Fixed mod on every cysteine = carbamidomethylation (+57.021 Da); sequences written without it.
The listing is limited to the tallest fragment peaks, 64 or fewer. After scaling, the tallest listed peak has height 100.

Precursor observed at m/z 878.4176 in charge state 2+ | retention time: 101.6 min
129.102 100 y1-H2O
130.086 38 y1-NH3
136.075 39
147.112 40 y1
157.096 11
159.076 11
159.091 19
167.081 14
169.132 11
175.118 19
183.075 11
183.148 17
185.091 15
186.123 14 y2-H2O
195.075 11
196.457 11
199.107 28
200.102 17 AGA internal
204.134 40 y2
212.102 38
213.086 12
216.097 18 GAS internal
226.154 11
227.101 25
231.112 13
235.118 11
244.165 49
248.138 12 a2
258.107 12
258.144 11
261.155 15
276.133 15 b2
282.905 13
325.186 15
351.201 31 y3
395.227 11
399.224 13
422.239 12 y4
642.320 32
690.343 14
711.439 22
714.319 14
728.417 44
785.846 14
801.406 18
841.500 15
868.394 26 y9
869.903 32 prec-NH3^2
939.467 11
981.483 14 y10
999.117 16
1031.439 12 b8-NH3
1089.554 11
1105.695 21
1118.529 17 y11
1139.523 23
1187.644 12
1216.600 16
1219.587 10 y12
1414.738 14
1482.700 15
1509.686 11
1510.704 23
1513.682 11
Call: QFNFTHICAGASAFGK
Conf.: very strong, 99%
Formula: C79H114N22O22S | Precursor error: +0.4 ppm | Share of listed intensity explained: 35% | Cleavages seen: 9 of 15 | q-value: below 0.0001 | Measured neutral mass: 1754.821 Da | Order not fixed by the main ion series: Q1-F2, N3-F4, C8-S12

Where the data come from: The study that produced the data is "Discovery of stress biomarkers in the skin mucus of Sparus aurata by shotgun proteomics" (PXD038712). The sample material stems from Sparus aurata. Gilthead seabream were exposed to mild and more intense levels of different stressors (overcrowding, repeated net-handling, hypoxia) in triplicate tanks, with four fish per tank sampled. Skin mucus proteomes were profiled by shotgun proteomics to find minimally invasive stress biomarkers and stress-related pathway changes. Sample conditions: material: skin mucus; treatment: hypoxia. The proteins were cleaved with trypsin. For these measurements the instrument was Q Exactive.